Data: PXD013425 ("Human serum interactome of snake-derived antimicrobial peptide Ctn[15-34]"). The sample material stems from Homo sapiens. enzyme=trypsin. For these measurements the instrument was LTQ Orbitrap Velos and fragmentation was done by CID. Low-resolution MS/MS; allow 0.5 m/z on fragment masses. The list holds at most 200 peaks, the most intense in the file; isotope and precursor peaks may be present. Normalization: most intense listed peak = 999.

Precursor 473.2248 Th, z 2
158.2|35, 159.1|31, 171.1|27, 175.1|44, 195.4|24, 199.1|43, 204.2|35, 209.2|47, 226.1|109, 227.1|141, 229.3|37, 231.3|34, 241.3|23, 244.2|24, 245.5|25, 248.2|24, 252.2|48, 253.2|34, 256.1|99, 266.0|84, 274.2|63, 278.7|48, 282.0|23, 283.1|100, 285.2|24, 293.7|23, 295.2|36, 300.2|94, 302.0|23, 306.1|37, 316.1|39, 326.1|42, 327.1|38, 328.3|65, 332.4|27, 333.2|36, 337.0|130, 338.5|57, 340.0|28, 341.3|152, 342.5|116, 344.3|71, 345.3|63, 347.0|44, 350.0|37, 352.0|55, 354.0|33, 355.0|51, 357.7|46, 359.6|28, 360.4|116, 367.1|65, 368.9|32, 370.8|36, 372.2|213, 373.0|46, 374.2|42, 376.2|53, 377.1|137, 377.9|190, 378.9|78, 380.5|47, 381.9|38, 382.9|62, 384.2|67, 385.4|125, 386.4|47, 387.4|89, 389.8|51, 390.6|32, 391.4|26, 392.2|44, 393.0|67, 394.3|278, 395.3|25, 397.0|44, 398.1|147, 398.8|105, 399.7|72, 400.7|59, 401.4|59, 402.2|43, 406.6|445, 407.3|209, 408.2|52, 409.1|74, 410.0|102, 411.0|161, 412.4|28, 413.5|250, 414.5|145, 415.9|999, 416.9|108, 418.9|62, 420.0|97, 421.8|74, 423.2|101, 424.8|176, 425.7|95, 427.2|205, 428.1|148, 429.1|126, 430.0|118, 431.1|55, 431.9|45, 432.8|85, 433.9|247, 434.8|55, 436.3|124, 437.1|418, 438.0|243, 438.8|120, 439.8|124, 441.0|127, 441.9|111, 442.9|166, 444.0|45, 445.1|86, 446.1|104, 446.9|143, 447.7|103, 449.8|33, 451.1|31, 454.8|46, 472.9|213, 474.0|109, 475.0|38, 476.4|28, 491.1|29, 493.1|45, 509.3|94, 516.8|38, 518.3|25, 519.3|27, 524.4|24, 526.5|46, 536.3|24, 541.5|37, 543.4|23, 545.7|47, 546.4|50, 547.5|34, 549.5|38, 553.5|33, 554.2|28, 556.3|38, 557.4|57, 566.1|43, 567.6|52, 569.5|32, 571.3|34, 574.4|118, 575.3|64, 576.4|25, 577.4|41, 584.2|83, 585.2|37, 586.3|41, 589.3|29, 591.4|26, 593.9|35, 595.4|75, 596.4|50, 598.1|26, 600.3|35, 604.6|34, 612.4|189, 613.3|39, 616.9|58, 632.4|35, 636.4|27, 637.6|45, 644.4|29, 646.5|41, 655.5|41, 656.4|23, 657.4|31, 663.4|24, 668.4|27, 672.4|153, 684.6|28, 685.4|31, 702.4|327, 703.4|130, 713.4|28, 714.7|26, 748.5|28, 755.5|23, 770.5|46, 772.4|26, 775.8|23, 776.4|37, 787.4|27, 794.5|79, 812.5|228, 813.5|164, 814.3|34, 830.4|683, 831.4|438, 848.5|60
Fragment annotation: 244.2 [y2 +QP], 372.2 [y3 +K], 509.3 [y4 +H], 672.4 [y5 +Y], 394.3 [y6++ +D], 437.1 [b4], 574.4 [b5 +H], 702.4 [b6 +K], 830.4 [b7 +Q], 415.9 [b7++], 226.1 [y2-H2O], 227.1 [y2-NH3], 256.1 [b3-H2O], 373.0 [y3 isotope], 703.4 [b6 isotope], 831.4 [b7 isotope]
Possible identities:
1) GTDYHKQP [0.99]
Mods: none; Molecular formula: C41H60N12O14; Precursor error: -0.2 ppm; Intensity explained: 26%; Bonds covered: 6 of 7; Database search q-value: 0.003; From protein: Complement factor B (CFB, P00751); Location: 487-494; Taxon: Homo sapiens; Measured neutral mass: 944.435 Da; Peptide ends: one end was not made by the enzyme; Order not shown by the fragments: G1-T2